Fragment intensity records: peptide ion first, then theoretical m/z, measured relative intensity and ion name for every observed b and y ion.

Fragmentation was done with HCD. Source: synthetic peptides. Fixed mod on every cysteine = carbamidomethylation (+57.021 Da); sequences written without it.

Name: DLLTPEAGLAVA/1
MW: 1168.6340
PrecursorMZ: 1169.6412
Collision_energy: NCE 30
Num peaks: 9
229.118 51 b(2)
342.202 61 b(3)
443.250 74 b(4)
727.398 100 y(8)
740.383 19 b(7)
797.404 49 b(8)
828.446 9 y(9)
910.488 26 b(9)
981.525 30 b(10)

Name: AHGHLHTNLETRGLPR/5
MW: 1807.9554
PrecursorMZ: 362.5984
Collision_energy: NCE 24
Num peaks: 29
136.589 3 y(2)^2
175.119 5 y(1)
202.095 2 b(4)^2
209.103 12 b(2)
252.130 1 b(7)^3
266.125 2 b(3)
272.172 17 y(2)
290.144 7 b(8)^3
299.693 2 y(5)^2
314.522 3 y(8)^3
327.167 13 b(6)^2
350.217 100 y(6)^2
377.691 8 b(7)^2
385.256 2 y(3)
386.219 2 y(10)^3
403.184 4 b(4)
414.738 78 y(7)^2
431.906 2 y(11)^3
434.712 44 b(8)^2
442.277 7 y(4)
469.600 1 y(12)^3
471.280 26 y(8)^2
475.576 1 b(13)^3
491.254 9 b(9)^2
516.268 5 b(5)
528.301 8 y(9)^2
534.294 4 y(14)^3
578.825 5 y(10)^2
653.327 2 b(6)

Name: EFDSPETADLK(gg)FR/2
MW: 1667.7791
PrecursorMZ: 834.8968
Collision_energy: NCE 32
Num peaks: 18
175.119 9 y(1)
277.118 8 b(2)
322.187 13 y(2)
392.145 10 b(3)
479.177 4 b(4)
547.285 3 y(8)^2
564.325 17 y(3)
576.230 1 b(5)
595.812 34 y(9)^2
639.328 5 y(10)^2
677.409 38 y(4)
792.436 32 y(5)
863.473 35 y(6)
964.521 57 y(7)
1093.564 27 y(8)
1190.616 100 y(9)
1277.648 18 y(10)
1392.675 17 y(11)

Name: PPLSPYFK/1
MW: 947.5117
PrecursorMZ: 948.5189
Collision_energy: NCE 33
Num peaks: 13
147.113 2 y(1)
195.113 5 b(2)
294.181 32 y(2)
308.197 16 b(3)
395.229 63 b(4)
457.245 11 y(3)
492.282 5 b(5)
554.297 100 y(4)
641.329 41 y(5)
655.345 18 b(6)
754.413 10 y(6)
802.413 17 b(7)
851.466 49 y(7)

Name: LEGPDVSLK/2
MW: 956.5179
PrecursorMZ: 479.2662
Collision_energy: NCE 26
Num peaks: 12
147.113 2 y(1)
243.134 40 b(2)
260.197 1 y(2)
300.155 4 b(3)
329.692 3 y(6)^2
347.229 7 y(3)
358.203 5 y(7)^2
446.297 5 y(4)
561.324 2 y(5)
658.377 7 y(6)
715.398 100 y(7)
844.441 19 y(8)

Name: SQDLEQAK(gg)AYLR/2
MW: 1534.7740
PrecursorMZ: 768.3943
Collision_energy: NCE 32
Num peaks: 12
175.119 28 y(1)
216.098 49 b(2)
288.203 11 y(2)
331.125 96 b(3)
451.266 16 y(3)
522.303 39 y(4)
764.441 50 y(5)
835.478 61 y(6)
963.537 82 y(7)
1092.580 100 y(8)
1205.664 31 y(9)
1320.691 64 y(10)